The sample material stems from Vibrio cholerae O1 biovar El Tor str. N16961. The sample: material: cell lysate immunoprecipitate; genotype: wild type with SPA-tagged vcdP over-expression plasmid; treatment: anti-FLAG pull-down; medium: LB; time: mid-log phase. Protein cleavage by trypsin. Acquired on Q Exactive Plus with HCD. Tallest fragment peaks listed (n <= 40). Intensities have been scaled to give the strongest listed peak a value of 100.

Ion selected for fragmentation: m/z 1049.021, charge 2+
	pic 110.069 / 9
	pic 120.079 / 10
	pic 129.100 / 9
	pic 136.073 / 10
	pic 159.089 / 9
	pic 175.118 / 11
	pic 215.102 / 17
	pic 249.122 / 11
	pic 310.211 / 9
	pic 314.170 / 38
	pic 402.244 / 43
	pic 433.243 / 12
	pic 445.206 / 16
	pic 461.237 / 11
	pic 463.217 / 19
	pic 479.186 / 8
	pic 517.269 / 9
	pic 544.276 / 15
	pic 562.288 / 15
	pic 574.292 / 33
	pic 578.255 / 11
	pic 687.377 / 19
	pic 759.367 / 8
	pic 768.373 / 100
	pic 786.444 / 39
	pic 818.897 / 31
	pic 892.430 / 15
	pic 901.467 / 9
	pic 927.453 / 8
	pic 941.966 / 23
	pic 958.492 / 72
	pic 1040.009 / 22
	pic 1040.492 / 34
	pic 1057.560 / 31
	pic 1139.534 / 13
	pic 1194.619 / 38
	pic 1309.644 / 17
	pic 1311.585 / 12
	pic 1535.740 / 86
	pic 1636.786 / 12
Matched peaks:
ion	m/z
imm. H	110.07
imm. F	120.08
y1	175.12
b2	215.10
int(FT)	249.12
b3	314.17
y3	402.24
a4	433.24
b4	461.24
int(DVFT)	463.22
int(PEDH)	479.19
y4	517.27
b5-H2O	544.28
b5	562.29
y5	574.29
int(PEDHV)	578.26
y6	687.38
y14-H2O²⁺	759.37
y14²⁺	768.37
y7	786.44
y15²⁺	818.90
y16²⁺	892.43
y8	901.47
y17²⁺	941.97
y9	958.49
prec-H2O²⁺	1040.01
prec-NH3²⁺	1040.49
y10	1057.56
b10	1139.53
y11	1194.62
y12	1309.64
b12	1311.59
y14	1535.74
y15	1636.79
Peptide call: VDVFTPEDHVGDVIGDLNR
Est. probability: 0.99
Modifications: none
Theoretical neutral mass: 2096.0174 Da
Matched intensity: 93%
Bonds covered: 15 of 18
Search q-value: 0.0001
From protein: Elongation factor G 2 (fusA2, Q9KPM5)
Organism: Vibrio cholerae
Measured neutral mass: 2096.027 Da
Order taken from the database: V1-D2, P6-E7, L17-N18